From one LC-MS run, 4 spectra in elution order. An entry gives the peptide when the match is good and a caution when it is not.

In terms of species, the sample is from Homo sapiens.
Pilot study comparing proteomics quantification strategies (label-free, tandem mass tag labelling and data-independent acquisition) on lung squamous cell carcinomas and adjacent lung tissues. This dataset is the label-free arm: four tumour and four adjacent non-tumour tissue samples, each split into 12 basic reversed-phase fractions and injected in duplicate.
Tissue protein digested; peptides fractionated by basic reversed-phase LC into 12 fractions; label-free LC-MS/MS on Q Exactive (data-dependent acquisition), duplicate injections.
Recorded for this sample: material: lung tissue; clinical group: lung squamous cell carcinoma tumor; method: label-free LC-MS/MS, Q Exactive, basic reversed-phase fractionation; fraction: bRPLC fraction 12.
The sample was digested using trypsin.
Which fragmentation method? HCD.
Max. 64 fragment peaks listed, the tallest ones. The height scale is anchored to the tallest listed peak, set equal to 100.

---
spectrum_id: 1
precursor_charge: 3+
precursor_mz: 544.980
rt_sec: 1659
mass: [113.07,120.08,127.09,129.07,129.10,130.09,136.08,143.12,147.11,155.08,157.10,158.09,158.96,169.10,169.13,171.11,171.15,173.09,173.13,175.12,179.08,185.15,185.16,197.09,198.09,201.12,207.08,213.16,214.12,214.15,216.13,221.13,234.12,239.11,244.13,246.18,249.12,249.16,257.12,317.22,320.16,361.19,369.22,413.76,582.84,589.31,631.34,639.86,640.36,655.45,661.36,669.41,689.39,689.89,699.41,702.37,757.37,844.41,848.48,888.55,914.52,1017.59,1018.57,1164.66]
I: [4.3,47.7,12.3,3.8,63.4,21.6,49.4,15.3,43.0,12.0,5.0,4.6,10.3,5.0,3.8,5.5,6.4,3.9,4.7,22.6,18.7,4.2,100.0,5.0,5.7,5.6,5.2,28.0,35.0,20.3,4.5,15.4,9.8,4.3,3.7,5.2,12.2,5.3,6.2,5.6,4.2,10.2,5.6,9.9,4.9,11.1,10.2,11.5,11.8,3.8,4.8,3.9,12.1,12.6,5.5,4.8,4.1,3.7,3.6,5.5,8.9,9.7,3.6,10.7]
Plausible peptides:
1) [+43.0058]-LVVNFESDKLKAVK (prob. 0.99)
Interpreted peaks: 147.11 [y1], 246.18 [y2], 317.22 [y3], 888.55 [y8], 1017.59 [y9], 1164.66 [y10], 582.84 [y10^2+], 639.86 [y11^2+], 689.39 [y12^2+], 157.10 [b1], 130.09 [y1-17], 631.34 [y11-17^2+], 129.10 [a1], 361.19 [int VNF], 120.08 [imm(F)], 640.36 [y11^2+ isotope], 689.89 [y12^2+ isotope]

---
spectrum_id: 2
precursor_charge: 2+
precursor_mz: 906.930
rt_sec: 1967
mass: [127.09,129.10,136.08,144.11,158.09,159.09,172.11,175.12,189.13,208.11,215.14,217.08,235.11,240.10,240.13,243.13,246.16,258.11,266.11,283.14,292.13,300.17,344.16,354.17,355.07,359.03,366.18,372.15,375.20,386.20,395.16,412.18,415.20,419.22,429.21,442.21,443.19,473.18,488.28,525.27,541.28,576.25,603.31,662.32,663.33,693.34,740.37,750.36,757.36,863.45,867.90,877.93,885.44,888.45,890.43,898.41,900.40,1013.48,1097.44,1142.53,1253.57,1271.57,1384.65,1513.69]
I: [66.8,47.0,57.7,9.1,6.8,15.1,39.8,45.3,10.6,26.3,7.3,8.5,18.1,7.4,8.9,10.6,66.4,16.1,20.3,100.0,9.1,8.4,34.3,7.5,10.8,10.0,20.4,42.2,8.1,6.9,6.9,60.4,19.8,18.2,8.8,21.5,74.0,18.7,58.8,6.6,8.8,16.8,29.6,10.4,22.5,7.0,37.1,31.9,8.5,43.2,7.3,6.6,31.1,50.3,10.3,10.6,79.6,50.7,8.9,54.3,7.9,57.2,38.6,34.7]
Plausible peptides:
1) [+43.0058]-KQELEEIC[+57.0215]HDLEAR (prob. 0.99)
Interpreted peaks: 175.12 [y1], 246.16 [y2], 375.20 [y3], 488.28 [y4], 603.31 [y5], 740.37 [y6], 900.40 [y7], 1013.48 [y8], 1142.53 [y9], 1271.57 [y10], 1384.65 [y11], 1513.69 [y12], 757.36 [y12^2+], 172.11 [b1], 300.17 [b2], 429.21 [b3], 158.09 [y1-17], 1253.57 [y10-18], 283.14 [b2-17], 412.18 [b3-17], 525.27 [b4-17], 144.11 [a1], 898.41 [precursor-17^2+], 215.14 [int EL-28], 240.10 [int QE-18], 243.13 [int EL], 258.11 [int QE], 366.18 [int HDL]

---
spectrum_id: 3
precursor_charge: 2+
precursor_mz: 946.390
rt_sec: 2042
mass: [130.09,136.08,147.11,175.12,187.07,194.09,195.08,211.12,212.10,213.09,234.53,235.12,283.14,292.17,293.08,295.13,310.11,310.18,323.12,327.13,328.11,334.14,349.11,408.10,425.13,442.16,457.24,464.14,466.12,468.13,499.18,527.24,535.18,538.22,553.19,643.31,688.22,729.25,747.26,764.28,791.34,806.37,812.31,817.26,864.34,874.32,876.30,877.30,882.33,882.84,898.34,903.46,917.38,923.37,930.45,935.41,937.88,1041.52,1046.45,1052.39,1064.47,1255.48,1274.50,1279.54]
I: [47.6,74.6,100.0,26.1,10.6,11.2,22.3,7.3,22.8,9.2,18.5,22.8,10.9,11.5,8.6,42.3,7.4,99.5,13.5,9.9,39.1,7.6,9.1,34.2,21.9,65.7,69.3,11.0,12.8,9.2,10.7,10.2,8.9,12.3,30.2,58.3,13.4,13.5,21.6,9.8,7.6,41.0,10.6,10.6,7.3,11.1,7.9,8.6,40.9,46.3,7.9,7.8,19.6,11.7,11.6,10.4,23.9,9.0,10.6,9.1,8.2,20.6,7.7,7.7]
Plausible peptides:
1) [+43.0058]-N[+0.9840]PDDITQEEYGEFYK (prob. 0.55)
2) [+43.0058]-NPDDITQ[+0.9840]EEYGEFYK (prob. 0.30)
3) something else (prob. 0.15)
Interpreted peaks for the first candidate: 147.11 [y1], 310.18 [y2], 457.24 [y3], 643.31 [y5], 806.37 [y6], 935.41 [y7], 1064.47 [y8], 130.09 [y1-17], 292.17 [y2-18], 1046.45 [y8-18], 937.88 [precursor-17^2+], 328.11 [int PDD], 334.14 [int GEF], 136.08 [imm(Y)]

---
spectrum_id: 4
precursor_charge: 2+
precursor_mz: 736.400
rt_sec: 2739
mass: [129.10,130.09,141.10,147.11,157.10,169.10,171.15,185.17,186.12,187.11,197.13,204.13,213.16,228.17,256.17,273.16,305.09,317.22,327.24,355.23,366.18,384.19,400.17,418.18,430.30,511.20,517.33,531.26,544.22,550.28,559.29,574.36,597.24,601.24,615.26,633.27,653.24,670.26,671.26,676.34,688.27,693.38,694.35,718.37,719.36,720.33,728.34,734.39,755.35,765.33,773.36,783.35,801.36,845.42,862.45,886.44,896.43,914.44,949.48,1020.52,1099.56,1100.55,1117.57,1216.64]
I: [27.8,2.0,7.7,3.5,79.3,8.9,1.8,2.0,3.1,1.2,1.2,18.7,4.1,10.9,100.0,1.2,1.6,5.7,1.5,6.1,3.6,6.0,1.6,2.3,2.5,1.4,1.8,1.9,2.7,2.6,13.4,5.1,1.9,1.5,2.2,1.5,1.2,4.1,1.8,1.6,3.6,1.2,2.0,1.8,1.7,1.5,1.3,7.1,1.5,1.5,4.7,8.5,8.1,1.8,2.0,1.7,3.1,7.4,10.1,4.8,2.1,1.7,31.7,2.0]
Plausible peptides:
1) [+43.0058]-LVVPASQC[+57.0215]GSLIGK (prob. 0.99)
Interpreted peaks: 147.11 [y1], 204.13 [y2], 317.22 [y3], 430.30 [y4], 517.33 [y5], 574.36 [y6], 734.39 [y7], 862.45 [y8], 949.48 [y9], 1020.52 [y10], 1117.57 [y11], 559.29 [y11^2+], 1216.64 [y12], 157.10 [b1], 256.17 [b2], 355.23 [b3], 130.09 [y1-17], 186.12 [y2-18], 187.11 [y2-17], 845.42 [y8-17], 1099.56 [y11-18], 1100.55 [y11-17], 550.28 [y11-18^2+], 129.10 [a1], 228.17 [a2], 327.24 [a3], 141.10 [int PA-28], 169.10 [int PA], 197.13 [int VP], 305.09 [int C[+57.0215]GS], 384.19 [int PASQ], 418.18 [int C[+57.0215]GSL], 544.22 [int PASQC[+57.0215]], 601.24 [int PASQC[+57.0215]G]